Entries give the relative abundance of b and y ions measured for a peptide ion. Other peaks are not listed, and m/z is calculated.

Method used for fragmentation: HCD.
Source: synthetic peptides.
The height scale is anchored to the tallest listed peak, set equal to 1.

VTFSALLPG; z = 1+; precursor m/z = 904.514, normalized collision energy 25
619.345; 1.000 b6
732.429; 0.729 b7
506.261; 0.190 b5
173.092; 0.069 y2
286.176; 0.062 y3
435.224; 0.026 b4
829.482; 0.019 b8
348.192; 0.011 b3
201.123; 0.009 b2
399.260; 0.008 y4

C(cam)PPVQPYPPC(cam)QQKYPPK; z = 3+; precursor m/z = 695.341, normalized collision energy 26
621.819; 1.000 y10++
913.967; 0.625 y15++
751.877; 0.568 y12++
582.270; 0.426 b5
1242.630; 0.416 y10
341.218; 0.252 y3
842.387; 0.237 b7
1145.577; 0.184 y9
815.906; 0.158 y13++
454.212; 0.121 b4
258.091; 0.099 b2
355.143; 0.073 b3
1502.746; 0.070 y12
679.323; 0.065 b6
872.403; 0.064 b14++
244.166; 0.057 y2
573.292; 0.050 y9++
962.493; 0.038 y16++
865.440; 0.034 y14++
147.113; 0.033 y1
888.494; 0.030 y7
632.377; 0.029 y5
1048.524; 0.027 y8
504.282; 0.026 y4
703.350; 0.024 y11++
760.435; 0.019 y6

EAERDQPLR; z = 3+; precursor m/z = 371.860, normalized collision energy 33
175.119; 1.000 y1
385.256; 0.612 y3
288.203; 0.545 y2
513.314; 0.196 y4
457.246; 0.167 y7++
193.132; 0.121 y3++
492.765; 0.104 y8++
392.725; 0.092 y6++
628.341; 0.039 y5
486.231; 0.011 b4
257.161; 0.010 y4++

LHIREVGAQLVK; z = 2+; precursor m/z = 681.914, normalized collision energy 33
502.785; 1.000 b9++
1004.564; 0.404 b9
1117.648; 0.289 b10
147.113; 0.264 y1
246.181; 0.200 y2
876.505; 0.195 b8
1216.716; 0.157 b11
251.150; 0.124 b2
608.862; 0.078 b11++
438.756; 0.072 b8++
359.265; 0.068 y3
1112.679; 0.049 y10
625.372; 0.045 y11++
615.382; 0.039 y6
403.238; 0.037 b7++
748.446; 0.034 b6
364.234; 0.031 b3
843.493; 0.029 y8
805.468; 0.022 b7
487.324; 0.021 y4
999.595; 0.015 y9

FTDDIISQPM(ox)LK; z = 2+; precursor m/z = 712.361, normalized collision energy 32
504.285; 1.000 y4
719.376; 0.521 y6
479.177; 0.518 b4
832.460; 0.509 y7
249.123; 0.276 b2
1175.598; 0.130 y10
592.261; 0.126 b5
364.150; 0.092 b3
945.544; 0.087 y8
1060.571; 0.084 y9
260.197; 0.065 y2
632.344; 0.046 y5
407.232; 0.046 y3
147.113; 0.034 y1
1276.645; 0.020 y11
705.345; 0.018 b6
1277.608; 0.010 b11